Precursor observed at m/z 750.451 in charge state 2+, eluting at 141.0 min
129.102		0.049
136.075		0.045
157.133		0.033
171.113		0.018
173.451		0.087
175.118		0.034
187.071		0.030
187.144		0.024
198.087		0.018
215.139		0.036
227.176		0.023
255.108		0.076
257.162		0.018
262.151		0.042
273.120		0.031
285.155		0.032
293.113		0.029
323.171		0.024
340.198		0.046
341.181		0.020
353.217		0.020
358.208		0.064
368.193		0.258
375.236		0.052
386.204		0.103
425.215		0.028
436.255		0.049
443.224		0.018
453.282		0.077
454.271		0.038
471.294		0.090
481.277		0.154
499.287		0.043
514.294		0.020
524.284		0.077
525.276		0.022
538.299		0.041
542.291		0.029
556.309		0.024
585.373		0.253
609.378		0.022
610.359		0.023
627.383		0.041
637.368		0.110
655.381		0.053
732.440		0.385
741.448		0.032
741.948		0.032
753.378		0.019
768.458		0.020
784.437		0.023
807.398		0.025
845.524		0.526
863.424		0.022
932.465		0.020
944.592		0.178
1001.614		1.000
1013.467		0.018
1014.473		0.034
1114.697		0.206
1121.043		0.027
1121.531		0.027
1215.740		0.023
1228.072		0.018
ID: LGGGTIGVIFPILSR
Confidence in the match: 0.99
Mods: none; Calculated mass: 1498.8871 Da; Cleavages seen: 11 of 14; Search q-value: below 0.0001; Residues whose order the peaks leave open: L1-G2, P11-I12
Fragment ions:
y1	175.118
y2	262.151
y3	375.236
y5	585.373
y6	732.440
y7	845.524
y8	944.592
y9	1001.614
y10	1114.697
y11	1215.740
b2	171.113
b4	285.155
b5	386.204
b6	499.287
b7	556.309
b8	655.381
b9	768.458
y3-NH3	358.208
y4-NH3	471.294
b5-H2O	368.193
b6-H2O	481.277
b7-H2O	538.299
b8-H2O	637.368
a4	257.162
a8	627.383
p-H2O²⁺	741.448
int(TI-CO)	187.144
int(TI)	215.139
int(IL)	227.176
int(GGGT)	273.120
p-H2O²⁺+i	741.948

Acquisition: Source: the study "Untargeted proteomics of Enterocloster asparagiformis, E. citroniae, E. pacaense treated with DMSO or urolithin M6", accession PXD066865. Sample details: material: cell lysate; treatment: vehicle (DMSO); time: 4 h. The protein sample was treated with trypsin for digestion. The mass spectrometer was Orbitrap Fusion.